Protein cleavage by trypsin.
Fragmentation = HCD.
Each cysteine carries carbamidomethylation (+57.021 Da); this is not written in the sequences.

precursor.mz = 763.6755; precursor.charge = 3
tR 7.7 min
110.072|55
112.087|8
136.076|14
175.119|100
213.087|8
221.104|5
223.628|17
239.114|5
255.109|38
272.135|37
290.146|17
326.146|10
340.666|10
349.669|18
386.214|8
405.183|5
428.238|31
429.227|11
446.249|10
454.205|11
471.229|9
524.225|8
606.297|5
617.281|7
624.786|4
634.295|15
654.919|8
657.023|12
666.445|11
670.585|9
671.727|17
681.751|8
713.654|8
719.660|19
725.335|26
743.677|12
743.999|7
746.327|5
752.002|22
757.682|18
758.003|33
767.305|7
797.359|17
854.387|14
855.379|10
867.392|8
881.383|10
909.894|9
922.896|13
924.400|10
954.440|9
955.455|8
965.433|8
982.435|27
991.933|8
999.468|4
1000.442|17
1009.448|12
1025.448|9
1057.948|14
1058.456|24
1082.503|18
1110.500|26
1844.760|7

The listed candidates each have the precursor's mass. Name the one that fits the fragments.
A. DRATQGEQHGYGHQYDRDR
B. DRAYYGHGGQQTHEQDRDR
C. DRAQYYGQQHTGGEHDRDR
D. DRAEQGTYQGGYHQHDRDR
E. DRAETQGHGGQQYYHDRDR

Final answer: C, DRAQYYGQQHTGGEHDRDR.

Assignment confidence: high, 99%
Marked peaks: Imm-H (110.07) | Imm-R-NH3 (112.09) | Imm-Y (136.08) | y1 (175.12) | internal-HT-H2O (221.10) | y3^2 (223.63) | internal-HT (239.11) | b2-NH3 (255.11) | b2 (272.14) | y2 (290.15) | b3-NH3 (326.15) | y5-H2O^2 (340.67) | y5^2 (349.67) | y6-H2O^2 (405.18) | y3-H2O (428.24) | y3-NH3 (429.23) | y3 (446.25) | b4-NH3 (454.21) | b4 (471.23) | internal-HDRD (524.23) | a5 (606.30) | b5 (634.30) | y18^3 (725.34) | precursor-H2O^3 (757.68) | precursor-NH3^3 (758.00) | b6 (797.36) | b7 (854.39) | y15^2 (909.89) | y8-NH3 (924.40) | a8 (954.44) | b8 (982.44) | b17-NH3^2 (991.93) | b17^2 (1000.44) | y17^2 (1009.45) | y9-NH3 (1025.45) | b18^2 (1057.95) | b18^2 M+1 (1058.46) | a9 (1082.50) | b9 (1110.50)